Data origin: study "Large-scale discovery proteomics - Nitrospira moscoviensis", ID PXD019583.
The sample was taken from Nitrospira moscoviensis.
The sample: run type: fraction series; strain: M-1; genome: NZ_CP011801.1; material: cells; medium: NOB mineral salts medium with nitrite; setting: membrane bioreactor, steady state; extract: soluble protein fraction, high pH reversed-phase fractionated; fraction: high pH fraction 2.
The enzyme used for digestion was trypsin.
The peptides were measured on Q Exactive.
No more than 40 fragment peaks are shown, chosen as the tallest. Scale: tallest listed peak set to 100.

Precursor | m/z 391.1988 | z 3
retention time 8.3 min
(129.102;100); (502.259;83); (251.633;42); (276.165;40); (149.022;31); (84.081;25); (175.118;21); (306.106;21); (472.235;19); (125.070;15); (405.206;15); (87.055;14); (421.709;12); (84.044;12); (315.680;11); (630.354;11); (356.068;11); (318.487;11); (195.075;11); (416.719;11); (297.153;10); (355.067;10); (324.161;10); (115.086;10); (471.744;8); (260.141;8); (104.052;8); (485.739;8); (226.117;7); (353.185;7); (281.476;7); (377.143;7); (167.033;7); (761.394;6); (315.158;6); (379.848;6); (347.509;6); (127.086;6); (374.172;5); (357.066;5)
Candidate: NPQAMKPETR (prob. 99%)
Error: -5.9 ppm | Share of listed intensity explained: 56% | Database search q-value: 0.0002 | Protein: Putative dihem cytochrome c (NITMOv2_0741, A0A0K2G990) | Species: Nitrospira moscoviensis | Observed mass: 1170.575 Da | Residues the ladder does not order: P2-Q3
Labelled peaks: 84.044: imm. E-H2O; 84.081: imm. K-NH3; 87.055: a1; 104.052: imm. M; 175.118: y1; 195.075: b2-NH3; 226.117: PQ internal; 251.633: y4²⁺; 260.141: MK internal; 276.165: y2; 297.153: PQA internal; 315.680: y5²⁺; 353.185: y9³⁺; 405.206: y3; 416.719: y7²⁺; 471.744: y8-H2O²⁺; 472.235: y8-NH3²⁺; 502.259: y4; 630.354: y5; 761.394: y6